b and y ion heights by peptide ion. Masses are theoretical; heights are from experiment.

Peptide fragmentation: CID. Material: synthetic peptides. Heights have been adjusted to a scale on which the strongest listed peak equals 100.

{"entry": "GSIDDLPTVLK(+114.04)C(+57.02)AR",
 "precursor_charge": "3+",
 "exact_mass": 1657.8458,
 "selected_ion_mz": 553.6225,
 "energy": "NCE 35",
 "mz_array": [175.119, 246.156, 258.145, 324.666, 373.172, 381.208, 406.187, 430.742, 481.266, 488.199, 529.792, 586.334, 601.283, 627.340, 643.848, 648.325, 698.336, 701.361, 707.356, 742.874, 757.903, 761.409, 799.383, 898.452],
 "intensity_array": [1, 1, 2, 4, 7, 9, 7, 5, 2, 5, 49, 13, 5, 2, 43, 6, 1, 100, 2, 1, 27, 4, 2, 2],
 "annotation": ["y1", "y2", "b3", "y4++", "b4", "y5++", "y3", "y6++", "y7++", "b5", "y8++", "y9++", "b6", "b11++", "y10++", "y4", "b7", "y11++", "b12++", "b13++", "y12++", "y5", "b8", "b9"]}

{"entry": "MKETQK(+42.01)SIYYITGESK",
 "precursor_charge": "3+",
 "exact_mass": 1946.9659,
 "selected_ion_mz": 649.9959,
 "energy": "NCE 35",
 "mz_array": [234.145, 260.143, 261.132, 317.674, 363.187, 389.185, 394.702, 399.206, 420.209, 438.218, 480.737, 490.233, 494.760, 521.257, 537.279, 576.292, 580.795, 618.292, 634.341, 657.824, 665.848, 714.366, 764.889, 780.401, 788.397, 793.400, 797.404, 844.923, 857.921, 875.429, 901.438, 960.467, 988.513, 1073.551, 1151.577, 1160.583, 1314.640],
 "intensity_array": [8, 3, 3, 2, 7, 2, 3, 7, 64, 11, 44, 2, 27, 52, 5, 49, 2, 3, 54, 15, 3, 62, 100, 3, 4, 12, 60, 3, 26, 14, 15, 95, 32, 3, 8, 1, 1],
 "annotation": ["y2", "b2", "y5++", "y6++", "y3", "b3", "b6++", "y7++", "y4", "b7++", "y8++", "b4", "b8++", "y5", "y9++", "b9++", "y10++", "b5", "y6", "b10++", "y11++", "b11++", "b12++", "y13++", "b6", "b13++", "y7", "y14++", "b14++", "b7", "b15++", "y8", "b8", "y9", "b9", "y10", "b10"]}

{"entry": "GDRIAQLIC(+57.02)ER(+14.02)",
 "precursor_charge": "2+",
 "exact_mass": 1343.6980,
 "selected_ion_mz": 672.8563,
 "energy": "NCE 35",
 "mz_array": [189.135, 318.177, 329.157, 352.692, 377.714, 442.241, 452.239, 478.208, 508.781, 513.278, 514.271, 578.793, 586.832, 591.292, 641.337, 644.346, 704.376, 754.421, 832.435, 867.505, 903.472, 1016.556, 1027.535, 1156.578],
 "intensity_array": [1, 5, 6, 1, 2, 2, 2, 6, 3, 3, 3, 10, 100, 9, 19, 23, 6, 7, 7, 10, 14, 13, 6, 18],
 "annotation": ["y1", "y2", "b3", "y5++", "b7++", "b4", "y7++", "y3", "y8++", "b5", "b9++", "b10++", "y9++", "y4", "b6", "y10++", "y5", "b7", "y6", "b8", "y7", "y8", "b9", "b10"]}

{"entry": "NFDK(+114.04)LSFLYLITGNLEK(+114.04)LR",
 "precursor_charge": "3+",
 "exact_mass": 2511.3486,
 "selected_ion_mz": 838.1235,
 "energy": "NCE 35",
 "mz_array": [262.119, 288.203, 310.145, 330.195, 366.687, 377.146, 386.737, 410.203, 443.759, 472.270, 483.738, 522.793, 530.341, 540.280, 579.336, 619.283, 621.811, 635.878, 659.383, 678.353, 717.409, 732.367, 734.895, 772.468, 773.951, 785.419, 813.930, 819.400, 847.485, 870.951, 886.510, 891.001, 927.493, 943.532, 947.543, 966.468, 992.015, 1044.580, 1068.612, 1079.552, 1113.084, 1126.126, 1157.664, 1169.626, 1199.660, 1242.615, 1270.748, 1355.699, 1433.811, 1468.783, 1546.895, 1569.831],
 "intensity_array": [7, 15, 3, 7, 3, 5, 7, 5, 7, 10, 7, 22, 42, 6, 28, 29, 16, 19, 73, 43, 21, 51, 25, 70, 43, 53, 50, 63, 10, 12, 41, 32, 51, 97, 55, 13, 10, 100, 19, 25, 14, 80, 55, 44, 6, 11, 11, 21, 11, 8, 1, 4],
 "annotation": ["b2", "y2", "b4++", "y4++", "b5++", "b3", "y5++", "b6++", "y6++", "y7++", "b7++", "y8++", "y3", "b8++", "y9++", "b4", "b9++", "y10++", "y4", "b10++", "y11++", "b5", "b11++", "y5", "y12++", "b12++", "b13++", "b6", "y13++", "b14++", "y6", "y14++", "b15++", "y7", "y15++", "b7", "b16++", "y8", "y16++", "b8", "b17++", "y17++", "y9", "b18++", "y18++", "b9", "y10", "b10", "y11", "b11", "y12", "b12"]}

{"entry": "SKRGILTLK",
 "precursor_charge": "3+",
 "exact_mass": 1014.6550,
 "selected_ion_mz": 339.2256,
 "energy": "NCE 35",
 "mz_array": [130.602, 147.113, 181.126, 186.621, 215.132, 216.134, 237.668, 260.197, 271.674, 294.210, 328.216, 361.245, 372.235, 378.740, 400.771, 429.257, 435.282, 464.819, 474.329, 542.341, 587.413, 644.434, 655.425, 756.473],
 "intensity_array": [40, 43, 3, 3, 12, 6, 9, 16, 34, 6, 54, 54, 9, 37, 67, 23, 100, 35, 45, 23, 2, 4, 31, 4],
 "annotation": ["y2++", "y1", "y3++", "b3++", "b4++", "b2", "y4++", "y2", "b5++", "y5++", "b6++", "y3", "b3", "b7++", "y7++", "b4", "b8++", "y8++", "y4", "b5", "y5", "y6", "b6", "b7"]}

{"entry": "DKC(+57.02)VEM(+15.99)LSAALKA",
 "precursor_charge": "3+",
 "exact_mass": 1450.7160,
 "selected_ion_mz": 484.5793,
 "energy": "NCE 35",
 "mz_array": [201.639, 218.150, 244.129, 280.674, 331.234, 337.216, 390.157, 402.271, 404.160, 410.733, 446.699, 473.308, 475.255, 490.215, 503.228, 525.733, 560.340, 561.252, 604.804, 617.794, 632.271, 673.424, 681.841, 779.306, 892.390, 1121.497, 1234.581],
 "intensity_array": [1, 4, 2, 3, 6, 2, 27, 17, 1, 5, 100, 33, 8, 9, 5, 5, 18, 24, 4, 21, 3, 7, 32, 65, 3, 1, 2],
 "annotation": ["y4++", "y2", "b2", "y6++", "y3", "y7++", "b6++", "y4", "b3", "y8++", "b7++", "y5", "y9++", "b8++", "b4", "b9++", "y6", "b10++", "y11++", "b11++", "b5", "y7", "b12++", "b6", "b7", "b10", "b11"]}

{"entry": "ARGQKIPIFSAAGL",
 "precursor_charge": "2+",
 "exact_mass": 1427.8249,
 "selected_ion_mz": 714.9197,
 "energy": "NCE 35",
 "mz_array": [228.146, 260.160, 285.167, 413.226, 418.230, 432.774, 506.309, 541.320, 549.825, 565.298, 585.343, 601.351, 620.862, 649.372, 654.405, 678.382, 679.401, 751.457, 775.435, 864.541, 888.519, 1011.610, 1016.614, 1098.642, 1144.672, 1169.679, 1201.694],
 "intensity_array": [2, 2, 1, 6, 4, 2, 6, 19, 9, 10, 23, 4, 58, 20, 100, 4, 4, 3, 73, 27, 8, 22, 2, 6, 1, 3, 3],
 "annotation": ["b2", "y3", "b3", "b4", "y5", "b8++", "b9++", "b5", "b10++", "y6", "b11++", "y12++", "b12++", "b13++", "b6", "y7", "y13++", "b7", "y8", "b8", "y9", "b9", "y10", "b10", "y11", "b11", "y12"]}

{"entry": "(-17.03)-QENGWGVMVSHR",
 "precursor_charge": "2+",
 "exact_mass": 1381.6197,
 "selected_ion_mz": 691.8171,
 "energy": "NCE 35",
 "mz_array": [241.082, 312.178, 355.125, 364.697, 393.208, 399.210, 412.146, 486.248, 498.278, 514.758, 571.780, 598.226, 604.761, 629.319, 636.301, 655.247, 728.387, 754.315, 785.409, 885.356, 971.488, 984.424, 1028.509, 1071.456, 1208.515],
 "intensity_array": [1, 6, 5, 55, 2, 49, 38, 5, 32, 10, 11, 48, 5, 88, 3, 56, 16, 34, 100, 11, 6, 3, 3, 1, 9],
 "annotation": ["b2", "y2", "b3", "y6++", "y7++", "y3", "b4", "y8++", "y4", "y9++", "y10++", "b5", "b11++", "y5", "y11++", "b6", "y6", "b7", "y7", "b8", "y8", "b9", "y9", "b10", "b11"]}

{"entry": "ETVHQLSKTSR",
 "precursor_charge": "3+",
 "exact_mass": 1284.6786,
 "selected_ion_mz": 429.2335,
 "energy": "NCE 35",
 "mz_array": [346.208, 363.199, 410.238, 478.767, 528.301],
 "intensity_array": [25, 50, 100, 100, 50],
 "annotation": ["y6++", "y3", "y7++", "y8++", "y9++"]}

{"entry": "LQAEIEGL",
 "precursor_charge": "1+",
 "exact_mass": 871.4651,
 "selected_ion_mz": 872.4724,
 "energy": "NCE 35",
 "mz_array": [313.187, 318.166, 431.250, 442.230, 555.314, 560.293, 631.330, 684.356, 741.378, 759.388],
 "intensity_array": [4, 3, 7, 26, 52, 6, 30, 100, 46, 3],
 "annotation": ["b3", "y3", "y4", "b4", "b5", "y5", "y6", "b6", "b7", "y7"]}

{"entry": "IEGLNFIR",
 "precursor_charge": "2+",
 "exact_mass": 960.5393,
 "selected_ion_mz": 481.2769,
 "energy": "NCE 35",
 "mz_array": [175.119, 243.134, 288.203, 300.155, 413.239, 424.735, 435.271, 527.282, 549.314, 662.398, 674.351, 719.420, 787.435, 848.462],
 "intensity_array": [2, 33, 4, 5, 6, 3, 5, 1, 18, 3, 1, 100, 1, 9],
 "annotation": ["y1", "b2", "y2", "b3", "b4", "y7++", "y3", "b5", "y4", "y5", "b6", "y6", "b7", "y7"]}

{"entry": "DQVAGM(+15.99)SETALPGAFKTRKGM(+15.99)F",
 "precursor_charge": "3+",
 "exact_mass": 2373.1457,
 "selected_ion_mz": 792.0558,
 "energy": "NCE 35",
 "mz_array": [244.093, 343.161, 414.198, 618.255, 628.334, 654.339, 684.876, 705.287, 720.395, 755.387, 770.919, 835.440, 878.956, 952.474, 980.985, 1016.503, 1066.037, 1101.587, 1119.499, 1255.662],
 "intensity_array": [6, 8, 3, 2, 11, 2, 4, 4, 4, 1, 19, 7, 11, 10, 69, 100, 42, 1, 1, 1],
 "annotation": ["b2", "b3", "b4", "b6", "y11++", "y5", "y12++", "b7", "y13++", "y6", "y14++", "y15++", "y16++", "y17++", "y18++", "y19++", "y20++", "y9", "b11", "y11"]}

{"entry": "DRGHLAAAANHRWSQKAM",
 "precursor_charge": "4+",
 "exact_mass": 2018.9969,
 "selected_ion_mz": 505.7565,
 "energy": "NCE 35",
 "mz_array": [150.058, 217.450, 221.095, 233.611, 239.128, 241.130, 290.154, 302.825, 325.672, 326.502, 329.157, 348.512, 349.190, 361.191, 372.188, 375.684, 386.526, 396.709, 410.205, 424.222, 432.228, 433.884, 453.734, 457.563, 466.216, 477.249, 481.242, 486.248, 489.249, 515.259, 518.937, 522.264, 557.779, 564.281, 564.623, 579.300, 583.630, 600.644, 614.804, 624.323, 635.829, 650.337, 685.841, 721.374, 728.869, 750.360, 772.385, 777.902, 836.414, 846.431],
 "intensity_array": [4, 4, 3, 4, 1, 1, 35, 2, 32, 11, 7, 2, 3, 16, 2, 3, 1, 9, 3, 7, 5, 7, 9, 12, 52, 52, 17, 20, 22, 3, 9, 6, 13, 9, 4, 16, 5, 41, 21, 57, 22, 34, 100, 58, 1, 2, 2, 5, 4, 4],
 "annotation": ["y1", "b6+++", "y2", "b4++", "y4++", "b7+++", "b5++", "y7+++", "b6++", "b10+++", "b3", "y8+++", "y3", "b7++", "b11+++", "y6++", "y9+++", "b8++", "y10+++", "b12+++", "b9++", "y11+++", "y7++", "y12+++", "b4", "y4", "y13+++", "b13+++", "b10++", "b14+++", "y14+++", "y8++", "b11++", "y5", "y15+++", "b5", "y16+++", "b16+++", "y10++", "b17+++", "b12++", "b6", "y12++", "b7", "b13++", "y6", "b14++", "y14++", "b15++", "y15++"]}